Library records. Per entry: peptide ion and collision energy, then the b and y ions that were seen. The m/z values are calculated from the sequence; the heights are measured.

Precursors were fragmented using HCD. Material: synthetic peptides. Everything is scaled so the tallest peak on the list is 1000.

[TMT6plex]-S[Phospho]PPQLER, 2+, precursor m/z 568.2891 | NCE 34
[
175.119; 380 y1
304.162; 30 y2
397.169; 680 b1
417.246; 20 y3
545.304; 30 y4
642.357; 90 y5
719.333; 70 b4
739.410; 1000 y6
832.417; 30 b5
961.459; 50 b6
]

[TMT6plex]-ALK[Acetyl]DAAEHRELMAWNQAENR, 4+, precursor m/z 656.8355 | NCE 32
[
175.119; 110 y1
289.162; 220 y2
292.702; 70 b3^2+
301.207; 40 b1
309.154; 20 y5^2+
350.216; 120 b4^2+
366.175; 30 y6^2+
385.734; 90 b5^2+
414.291; 80 b2
418.204; 230 y3
459.215; 30 y7^2+
464.919; 170 b10^3+
489.242; 490 y4
502.614; 350 b11^3+
546.294; 280 b12^3+
554.303; 20 b8^2+
569.973; 430 b13^3+
617.300; 450 y5
632.000; 130 b14^3+
670.014; 210 b15^3+
696.875; 110 b10^2+
699.424; 310 b4
712.700; 70 b16^3+
731.343; 540 y6
736.379; 50 b17^3+
753.417; 300 b11^2+
770.461; 90 b5
818.938; 490 b12^2+
827.897; 70 y13^2+
854.456; 1000 b13^2+
892.418; 80 y14^2+
917.422; 110 y7
927.937; 60 y15^2+
947.496; 100 b14^2+
970.541; 50 b7
988.460; 60 y8
1004.517; 130 b15^2+
]

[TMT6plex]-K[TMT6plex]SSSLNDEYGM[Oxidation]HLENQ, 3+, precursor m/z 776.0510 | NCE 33
[
147.076; 300 y1
261.119; 210 y2
294.218; 70 b1^2+
337.734; 20 b2^2+
381.250; 60 b3^2+
390.162; 40 y3
424.766; 110 b4^2+
481.308; 80 b5^2+
503.246; 50 y4
538.329; 130 b6^2+
587.428; 40 b1
595.843; 680 b7^2+
640.305; 130 y5
660.364; 570 b8^2+
741.896; 250 b9^2+
770.406; 1000 b10^2+
843.924; 420 b11^2+
912.454; 60 b12^2+
968.996; 20 b13^2+
1033.517; 20 b14^2+
1190.678; 20 b7
1319.721; 20 b8
]

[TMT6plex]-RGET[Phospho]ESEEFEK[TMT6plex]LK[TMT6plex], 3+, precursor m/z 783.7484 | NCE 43
[
376.276; 1000 y1
386.271; 300 b1
423.812; 150 y3^2+
443.293; 50 b2
488.334; 50 y4^2+
489.360; 320 y2
561.868; 100 y5^2+
572.335; 120 b3
626.389; 30 y6^2+
734.427; 40 y8^2+
846.618; 40 y3
]

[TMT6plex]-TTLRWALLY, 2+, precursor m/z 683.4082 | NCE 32
[
182.081; 80 y1
295.165; 140 y2
331.218; 80 b1
351.229; 110 b4^2+
432.266; 40 b2
444.269; 50 b5^2+
479.286; 30 y4
479.787; 150 b6^2+
536.329; 490 b7^2+
545.350; 70 b3
592.871; 1000 b8^2+
701.451; 60 b4
821.467; 30 y6
934.551; 50 y7
958.567; 70 b6
1035.599; 120 y8
1071.651; 170 b7
1184.735; 50 b8
]

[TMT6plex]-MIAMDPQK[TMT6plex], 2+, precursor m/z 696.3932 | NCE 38
[
361.211; 520 b1
376.276; 350 y1
474.295; 270 b2
504.334; 70 y2
545.332; 240 b3
601.387; 1000 y3
676.372; 80 b4
716.414; 50 y4
791.399; 420 b5
847.455; 30 y5
918.492; 40 y6
1031.576; 20 y7
]

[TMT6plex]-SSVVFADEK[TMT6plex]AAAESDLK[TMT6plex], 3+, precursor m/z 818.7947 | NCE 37
[
317.202; 270 b1
376.276; 450 y1
404.234; 320 b2
489.360; 1000 y2
503.303; 490 b3
602.371; 530 b4
604.387; 80 y3
691.419; 240 y4
695.919; 270 y9^2+
711.406; 400 b9^2+
746.924; 330 b10^2+
749.440; 230 b5
760.440; 880 y10^2+
782.443; 290 b11^2+
817.961; 280 b12^2+
820.477; 310 b6
853.472; 90 y12^2+
882.483; 210 b13^2+
891.498; 250 y6
927.006; 200 y13^2+
935.504; 510 b7
962.536; 210 y7
976.541; 170 y14^2+
983.512; 620 b15^2+
1026.075; 80 y15^2+
1033.573; 190 y8
1040.054; 90 b16^2+
1064.546; 110 b8
1069.591; 90 y16^2+
]

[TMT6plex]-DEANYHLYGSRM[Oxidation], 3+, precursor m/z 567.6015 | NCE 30
[
166.053; 40 y1
345.197; 70 b1
409.186; 20 y3
440.211; 170 y7^2+
474.240; 90 b2
480.225; 1000 b6^2+
521.742; 30 y8^2+
536.767; 380 b7^2+
545.277; 110 b3
614.282; 20 y10^2+
618.298; 80 b8^2+
629.271; 580 y5
646.809; 30 b9^2+
659.320; 540 b4
690.325; 20 b10^2+
742.355; 370 y6
822.383; 670 b5
879.414; 50 y7
959.442; 30 b6
]

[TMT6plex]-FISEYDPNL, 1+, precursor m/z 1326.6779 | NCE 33
[
343.198; 90 y3
377.239; 330 b1
458.225; 20 y4
490.323; 250 b2
577.355; 140 b3
706.397; 370 b4
869.461; 150 b5
984.488; 1000 b6
1195.583; 40 b8
]

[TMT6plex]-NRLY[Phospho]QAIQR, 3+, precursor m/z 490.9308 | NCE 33
[
175.119; 610 y1
250.661; 250 b2^2+
303.178; 210 y2
307.203; 120 b3^2+
416.262; 200 y3
428.718; 140 b4^2+
487.299; 280 y4
492.747; 360 b5^2+
528.265; 1000 b6^2+
584.807; 480 b7^2+
615.357; 210 y5
648.837; 450 b8^2+
858.387; 100 y6
971.471; 90 y7
1055.524; 50 b6
]

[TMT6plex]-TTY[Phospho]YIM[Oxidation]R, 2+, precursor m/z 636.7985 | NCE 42
[
175.119; 1000 y1
322.154; 50 y2
331.218; 320 b1
432.266; 330 b2
675.295; 470 b3
838.359; 440 b4
951.443; 150 b5
]

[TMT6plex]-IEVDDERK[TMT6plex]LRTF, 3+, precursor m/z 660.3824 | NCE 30
[
343.254; 20 b1
472.297; 30 b2
525.343; 50 y6^2+
543.785; 10 b7^2+
571.365; 10 b3
589.864; 1000 y7^2+
647.377; 350 y8^2+
686.392; 150 b4
754.425; 30 y10^2+
801.419; 340 b5
818.946; 20 y11^2+
930.462; 10 b6
]